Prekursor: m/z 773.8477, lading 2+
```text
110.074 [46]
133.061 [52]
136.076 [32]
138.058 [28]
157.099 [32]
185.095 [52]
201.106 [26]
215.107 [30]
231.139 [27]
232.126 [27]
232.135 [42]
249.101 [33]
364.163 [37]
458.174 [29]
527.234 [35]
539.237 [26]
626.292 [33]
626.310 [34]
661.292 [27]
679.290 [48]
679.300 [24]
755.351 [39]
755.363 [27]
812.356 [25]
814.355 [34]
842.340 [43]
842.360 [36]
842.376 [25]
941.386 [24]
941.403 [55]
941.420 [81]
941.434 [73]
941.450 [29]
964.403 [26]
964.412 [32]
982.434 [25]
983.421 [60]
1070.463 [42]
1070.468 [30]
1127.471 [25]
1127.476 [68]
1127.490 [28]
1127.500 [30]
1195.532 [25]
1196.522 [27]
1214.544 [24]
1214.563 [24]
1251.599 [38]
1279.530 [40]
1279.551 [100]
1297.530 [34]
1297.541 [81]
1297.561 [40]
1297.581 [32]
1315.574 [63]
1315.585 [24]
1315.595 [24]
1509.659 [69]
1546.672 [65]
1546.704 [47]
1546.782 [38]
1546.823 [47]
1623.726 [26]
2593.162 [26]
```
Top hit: SPMPEHYVEGSTVN (prob. 99%)
Calculated mass: 1545.6770 Da; Bonds covered: 8 of 13; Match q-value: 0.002; Species: Homo sapiens; Observed mass: 1545.681 Da
Peak labels: 110.07 is imm H | 133.06 is y1 | 136.08 is imm Y | 157.10 is a2 | 185.10 is b2 | 232.13 is y2 | 364.16 is int. PEH | 626.29 is int. PEHYV | 679.29 is b6 | 814.36 is a7 | 842.36 is b7 | 941.42 is b8 | 1070.46 is b9 | 1127.48 is b10 | 1196.52 is b11-H2O | 1214.54 is y11-NH3 | 1297.56 is b12-H2O | 1315.57 is b12

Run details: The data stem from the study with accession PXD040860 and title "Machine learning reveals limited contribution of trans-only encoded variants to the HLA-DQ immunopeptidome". In terms of species, the sample is from Homo sapiens. Sample conditions: run type: fraction series; strain: IHW09100; material: HLA-homozygous B lymphoblastoid cells; medium: RPMI with 15% fetal bovine serum and sodium pyruvate; extract: HLA-DQ-bound peptides (SPVL3 antibody affinity eluate); fraction: RP-HPLC fraction 18. Digestion protocol: none (no protease). These spectra were measured on TripleTOF 5600.